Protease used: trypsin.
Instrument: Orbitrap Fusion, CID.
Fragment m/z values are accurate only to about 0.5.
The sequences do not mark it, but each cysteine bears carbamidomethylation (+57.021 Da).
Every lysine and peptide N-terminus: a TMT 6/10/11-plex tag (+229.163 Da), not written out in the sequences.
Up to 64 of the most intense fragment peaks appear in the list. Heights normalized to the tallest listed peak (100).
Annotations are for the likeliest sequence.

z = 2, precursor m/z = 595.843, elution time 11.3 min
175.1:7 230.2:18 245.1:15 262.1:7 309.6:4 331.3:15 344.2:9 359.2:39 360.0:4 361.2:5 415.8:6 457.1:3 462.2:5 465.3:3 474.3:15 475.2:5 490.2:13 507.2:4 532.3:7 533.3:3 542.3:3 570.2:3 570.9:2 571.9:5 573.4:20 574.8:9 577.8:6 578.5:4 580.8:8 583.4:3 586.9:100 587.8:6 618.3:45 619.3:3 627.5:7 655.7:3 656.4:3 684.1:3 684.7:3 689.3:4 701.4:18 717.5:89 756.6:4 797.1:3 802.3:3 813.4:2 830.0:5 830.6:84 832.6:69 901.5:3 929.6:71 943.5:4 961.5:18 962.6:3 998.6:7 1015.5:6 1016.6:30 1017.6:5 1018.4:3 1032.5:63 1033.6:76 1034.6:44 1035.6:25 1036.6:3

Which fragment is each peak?
| m/z | ion |
|---|---|
| 175.1 | y1 |
| 245.1 | y2-NH3 |
| 262.1 | y2 |
| 331.3 | a1 |
| 344.2 | y3-NH3 |
| 359.2 | b1 |
| 360.0 | b1 isotope |
| 361.2 | y3 |
| 462.2 | a2 |
| 474.3 | y4 |
| 475.2 | y4 isotope |
| 490.2 | b2 |
| 573.4 | y5 |
| 586.9 | p-H2O 2+ |
| 618.3 | b3 |
| 619.3 | b3 isotope |
| 701.4 | y6 |
| 717.5 | b4 |
| 813.4 | b5-NH3 |
| 830.6 | b5 |
| 832.6 | y7 |
| 901.5 | a6 |
| 929.6 | b6 |
| 998.6 | b7-H2O |
| 1016.6 | b7 |
| 1017.6 | b7 isotope |

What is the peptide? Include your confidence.
EMQVLVSR
Est. probability: 99%

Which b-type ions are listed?
b1, b2, b3, b4, b5, b6 and b7.